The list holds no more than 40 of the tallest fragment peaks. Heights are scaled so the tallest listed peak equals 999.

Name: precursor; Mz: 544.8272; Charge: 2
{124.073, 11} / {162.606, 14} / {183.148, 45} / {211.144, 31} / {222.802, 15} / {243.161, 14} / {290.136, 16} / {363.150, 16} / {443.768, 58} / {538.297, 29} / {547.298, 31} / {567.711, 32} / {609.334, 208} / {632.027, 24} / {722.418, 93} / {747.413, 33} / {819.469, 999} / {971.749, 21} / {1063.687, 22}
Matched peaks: 538.297 = y4 | 609.334 = y5 | 722.418 = y6 | 819.469 = y7 | 183.148 = internal-IP-CO | 211.144 = internal-IP
Possible identities:
1. GVIPLAYSIR	90%
PTMs: none; Formula: C51H85N13O13; Monoisotopic mass: 1087.6390 Da; Matched intensity: 82%; Cleavages seen: 4 of 9; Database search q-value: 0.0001; Order not fixed by the main ion series: G1-I3, Y7-R10

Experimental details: Biological source: Arabidopsis thaliana. Protease for the digest: trypsin. Run on Q Exactive. These are deconvoluted peaks, so an ion of higher charge, the precursor included, can appear at its 1+ m/z.